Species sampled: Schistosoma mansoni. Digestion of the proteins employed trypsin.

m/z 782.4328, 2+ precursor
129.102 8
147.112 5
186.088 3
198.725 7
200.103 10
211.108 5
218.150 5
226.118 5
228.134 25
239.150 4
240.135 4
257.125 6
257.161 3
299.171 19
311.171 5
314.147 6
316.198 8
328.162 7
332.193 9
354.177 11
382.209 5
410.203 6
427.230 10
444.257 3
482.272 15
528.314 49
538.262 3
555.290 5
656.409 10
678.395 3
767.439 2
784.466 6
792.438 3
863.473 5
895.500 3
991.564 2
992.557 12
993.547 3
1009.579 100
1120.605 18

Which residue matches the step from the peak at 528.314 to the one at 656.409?
The gap comes to 128.095. The residue that fits is lysine (K), residue mass 128.095.

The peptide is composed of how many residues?
The peptide has 14 residues.

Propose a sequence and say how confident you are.
LNAQQPQQKPVNAK (0.99)

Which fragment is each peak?
* 129.102 = y1-H2O
* 147.112 = y1
* 186.088 = int NA
* 200.103 = int AQ
* 211.108 = b2-NH3
* 218.150 = y2
* 226.118 = int QP
* 228.134 = b2
* 257.125 = int QQ
* 257.161 = int QK
* 299.171 = b3
* 311.171 = int PVN
* 314.147 = int NAQ
* 328.162 = int AQQ
* 332.193 = y3
* 354.177 = int QQP
* 382.209 = int PVNA
* 410.203 = b4-NH3
* 427.230 = b4
* 482.272 = int PQQK
* 528.314 = y5
* 538.262 = b5-NH3
* 555.290 = b5
* 656.409 = y6
* 678.395 = int PQQKPV
* 767.439 = y7-NH3
* 784.466 = y7
* 895.500 = y8-NH3
* 992.557 = y9-NH3
* 1009.579 = y9
* 1120.605 = y10-NH3

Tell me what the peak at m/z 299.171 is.
Assignment for m/z 299.171: b3, i.e. the first 3 residues (LNA), charge 1+.

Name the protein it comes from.
PDZ domain-containing protein (A0A3Q0KR42), residues 130 to 143; it is shared, with other genes numbering 1.

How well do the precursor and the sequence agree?
The m/z calculates to 782.4337, so the error is -1.2 ppm.

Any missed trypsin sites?
It has none.